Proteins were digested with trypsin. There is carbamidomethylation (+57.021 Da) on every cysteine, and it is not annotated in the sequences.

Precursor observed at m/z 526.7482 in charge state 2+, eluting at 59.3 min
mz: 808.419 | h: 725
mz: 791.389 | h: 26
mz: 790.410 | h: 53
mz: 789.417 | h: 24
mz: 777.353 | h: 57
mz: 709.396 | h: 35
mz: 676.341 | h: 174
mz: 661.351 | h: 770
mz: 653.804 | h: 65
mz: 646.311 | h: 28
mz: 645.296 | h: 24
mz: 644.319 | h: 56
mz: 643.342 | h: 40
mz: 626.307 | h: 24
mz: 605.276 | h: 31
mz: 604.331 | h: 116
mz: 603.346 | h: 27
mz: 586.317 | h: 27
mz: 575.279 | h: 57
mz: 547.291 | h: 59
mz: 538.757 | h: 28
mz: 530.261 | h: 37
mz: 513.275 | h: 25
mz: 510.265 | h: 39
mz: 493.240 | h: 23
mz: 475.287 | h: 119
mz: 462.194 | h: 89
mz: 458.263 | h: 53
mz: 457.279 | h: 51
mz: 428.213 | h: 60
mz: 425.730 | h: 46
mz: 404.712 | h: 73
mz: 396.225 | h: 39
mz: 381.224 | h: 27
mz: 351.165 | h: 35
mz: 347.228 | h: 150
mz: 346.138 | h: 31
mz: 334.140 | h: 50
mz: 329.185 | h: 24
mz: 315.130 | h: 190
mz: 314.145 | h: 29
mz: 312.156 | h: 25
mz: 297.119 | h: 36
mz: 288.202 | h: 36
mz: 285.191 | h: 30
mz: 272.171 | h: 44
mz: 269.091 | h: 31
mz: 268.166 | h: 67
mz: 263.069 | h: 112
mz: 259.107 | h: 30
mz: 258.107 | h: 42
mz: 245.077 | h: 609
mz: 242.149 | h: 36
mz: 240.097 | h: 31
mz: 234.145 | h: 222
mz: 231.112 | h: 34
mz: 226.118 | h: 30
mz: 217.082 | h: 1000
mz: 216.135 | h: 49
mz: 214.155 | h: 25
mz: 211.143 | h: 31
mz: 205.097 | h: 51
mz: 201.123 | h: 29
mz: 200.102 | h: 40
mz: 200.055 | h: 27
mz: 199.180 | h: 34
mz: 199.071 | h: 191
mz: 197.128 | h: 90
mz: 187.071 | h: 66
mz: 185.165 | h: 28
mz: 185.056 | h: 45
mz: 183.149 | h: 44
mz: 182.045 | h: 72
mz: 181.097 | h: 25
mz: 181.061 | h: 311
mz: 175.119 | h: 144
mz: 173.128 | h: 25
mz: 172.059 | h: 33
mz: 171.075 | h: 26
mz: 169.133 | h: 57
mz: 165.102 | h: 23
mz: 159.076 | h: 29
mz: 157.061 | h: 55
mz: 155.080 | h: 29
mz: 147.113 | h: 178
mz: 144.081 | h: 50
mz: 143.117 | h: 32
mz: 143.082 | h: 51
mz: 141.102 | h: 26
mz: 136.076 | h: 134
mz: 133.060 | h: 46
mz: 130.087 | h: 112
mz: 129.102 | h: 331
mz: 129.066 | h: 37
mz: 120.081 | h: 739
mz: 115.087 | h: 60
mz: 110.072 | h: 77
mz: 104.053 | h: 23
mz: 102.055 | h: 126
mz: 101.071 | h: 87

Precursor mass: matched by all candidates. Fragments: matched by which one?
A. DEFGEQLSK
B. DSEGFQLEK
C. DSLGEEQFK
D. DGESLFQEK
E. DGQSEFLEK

Candidate A. Ion types: b and y; matched: 9 for A, 2 for B, 1 for C, 2 for D and 2 for E.

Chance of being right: 0.99
Matched peaks:
a2 217.08
y6 661.35
F immonium 120.08
y7 808.42
b2 245.08
y1-H2O 129.10
y2 234.15
int(GEQ) 315.13
y1 147.11
y3 347.23
E immonium 102.06
y4 475.29
y5 604.33
y1-NH3 130.09
int(FGEQ) 462.19
Q immonium 101.07
y7++ 404.71
int(GE) 187.07
int(GEQL) 428.21
y6-NH3 644.32
y4-NH3 458.26
y7-H2O 790.41
y4-H2O 457.28
int(FG) 205.10
int(EFG) 334.14
y2-H2O 216.14
int(EQ) 258.11
y6-H2O 643.34
int(QL) 242.15
int(GEQ-H2O) 297.12
int(EQ-H2O) 240.10
int(LS) 201.12
int(GE-CO) 159.08
y5-H2O 586.32
y7-NH3 791.39
int(QL-CO) 214.16
int(LS-CO) 173.13